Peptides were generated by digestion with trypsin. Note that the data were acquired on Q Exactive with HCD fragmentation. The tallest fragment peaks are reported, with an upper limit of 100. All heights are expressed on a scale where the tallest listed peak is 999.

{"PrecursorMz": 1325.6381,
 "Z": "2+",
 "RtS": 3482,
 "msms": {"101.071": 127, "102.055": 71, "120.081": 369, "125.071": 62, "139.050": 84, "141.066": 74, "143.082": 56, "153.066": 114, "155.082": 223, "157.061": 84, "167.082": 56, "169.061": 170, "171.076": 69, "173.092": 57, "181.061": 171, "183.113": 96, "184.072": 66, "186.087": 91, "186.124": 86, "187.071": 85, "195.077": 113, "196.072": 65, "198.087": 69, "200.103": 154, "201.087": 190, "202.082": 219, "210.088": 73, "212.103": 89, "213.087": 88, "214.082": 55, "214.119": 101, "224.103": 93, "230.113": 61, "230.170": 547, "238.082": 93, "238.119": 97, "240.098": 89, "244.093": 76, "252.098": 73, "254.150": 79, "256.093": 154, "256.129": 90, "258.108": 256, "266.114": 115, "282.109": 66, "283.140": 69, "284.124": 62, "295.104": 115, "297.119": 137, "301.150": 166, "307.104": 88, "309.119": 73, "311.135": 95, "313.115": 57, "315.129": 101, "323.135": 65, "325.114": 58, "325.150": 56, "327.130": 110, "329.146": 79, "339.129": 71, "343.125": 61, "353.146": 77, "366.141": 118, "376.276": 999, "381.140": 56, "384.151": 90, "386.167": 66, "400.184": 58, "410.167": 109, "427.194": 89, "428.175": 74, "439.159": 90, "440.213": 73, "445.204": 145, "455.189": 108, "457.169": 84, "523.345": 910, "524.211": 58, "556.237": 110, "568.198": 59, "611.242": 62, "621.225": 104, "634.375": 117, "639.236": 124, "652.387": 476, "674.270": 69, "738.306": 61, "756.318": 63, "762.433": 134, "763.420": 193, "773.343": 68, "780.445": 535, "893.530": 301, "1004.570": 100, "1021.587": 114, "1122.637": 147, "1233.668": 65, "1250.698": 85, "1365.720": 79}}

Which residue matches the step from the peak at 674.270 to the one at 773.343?
The difference is 99.073, which corresponds to valine (V), residue mass 99.068.

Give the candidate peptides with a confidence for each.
{"AGAEGSSNVFSMFDQTQIQEFK(+229.16)": "99%"}

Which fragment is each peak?
376.276: y1+
523.345: y2+
230.170: whole tag
780.445: y4+
652.387: y3+
120.081: immonium F
893.530: y5+
258.108: QE internal
202.082: SN internal
763.420: y4-NH3+
201.087: AE internal
169.061: EG-H2O internal
301.150: a4+
200.103: b3+
1122.637: y7+
762.433: y4-H2O+
101.071: a2+
634.375: y3-H2O+
1021.587: y6+
455.189: b6-H2O+
315.129: GAEG internal
214.119: NV internal
1004.570: y6-NH3+
311.135: b4-H2O+
240.098: QE-H2O internal
212.103: QT-H2O internal
186.124: NV-CO internal
187.071: EG internal
1250.698: y8+
329.146: b4+
1365.720: y9+
244.093: DQ internal
102.055: immonium E
674.270: b8+
773.343: b9+
184.072: SN-H2O internal
386.167: b5+
1233.668: y8-NH3+
756.318: b9-NH3+
230.113: QT internal
173.092: AE-CO internal

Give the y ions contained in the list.
y1, y2, y3, y4, y5, y6, y7, y8 and y9.

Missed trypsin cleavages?
No, none.

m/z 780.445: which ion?
m/z 780.445 is due to y4+, that is, the last 4 residues (QEFK), charge 1+.

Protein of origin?
Myosin regulatory light chain 11 (Myl11, P97457), residues 10 to 31.